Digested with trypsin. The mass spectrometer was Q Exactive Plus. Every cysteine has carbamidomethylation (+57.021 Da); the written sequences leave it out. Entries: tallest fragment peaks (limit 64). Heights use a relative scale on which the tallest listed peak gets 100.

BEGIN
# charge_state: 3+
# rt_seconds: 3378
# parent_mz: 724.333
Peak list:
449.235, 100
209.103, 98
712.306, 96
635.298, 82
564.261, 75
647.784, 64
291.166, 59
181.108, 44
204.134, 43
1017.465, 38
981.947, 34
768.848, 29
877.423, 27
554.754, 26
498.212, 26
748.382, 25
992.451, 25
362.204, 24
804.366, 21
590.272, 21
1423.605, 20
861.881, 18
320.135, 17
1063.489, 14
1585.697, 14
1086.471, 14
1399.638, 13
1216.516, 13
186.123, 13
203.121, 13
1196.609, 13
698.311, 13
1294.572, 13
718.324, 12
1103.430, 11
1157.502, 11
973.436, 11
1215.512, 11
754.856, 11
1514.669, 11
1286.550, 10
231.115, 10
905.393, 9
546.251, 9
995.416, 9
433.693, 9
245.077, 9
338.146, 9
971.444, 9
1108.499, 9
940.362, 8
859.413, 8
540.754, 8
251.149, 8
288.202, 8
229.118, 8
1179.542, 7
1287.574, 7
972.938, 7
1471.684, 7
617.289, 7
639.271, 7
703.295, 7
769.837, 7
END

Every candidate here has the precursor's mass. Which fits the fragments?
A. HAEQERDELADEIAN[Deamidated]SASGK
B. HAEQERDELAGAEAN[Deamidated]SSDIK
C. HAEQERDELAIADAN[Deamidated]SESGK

Option A, HAEQERDELADEIAN[Deamidated]SASGK.

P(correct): 99%
Peak assignments: 449.235: y5; 209.103: b2; 712.306: b12 2+; 635.298: y7; 564.261: y6; 647.784: b11 2+; 291.166: y3; 181.108: a2; 204.134: y2; 1017.465: y19 2+; 981.947: y18 2+; 768.848: b13 2+; 877.423: y9; 554.754: b9 2+; 498.212: b8 2+; 748.382: y8; 992.451: y10; 362.204: y4; 804.366: b14 2+; 590.272: b10 2+; 1423.605: b12; 861.881: b15 2+; 320.135: b3-H2O; 1063.489: y11; 186.123: y2-H2O; 1294.572: b11; 718.324: p-H2O 3+; 973.436: y18-NH3 2+; 905.393: b16 2+; 546.251: y6-H2O; 995.416: b8; 433.693: b7 2+; 245.077: DE internal; 338.146: b3; 1108.499: b9; 859.413: y9-H2O; 1179.542: b10; 972.938: y18-H2O 2+; 617.289: y7-H2O; 639.271: b11-NH3 2+; 703.295: b12-H2O 2+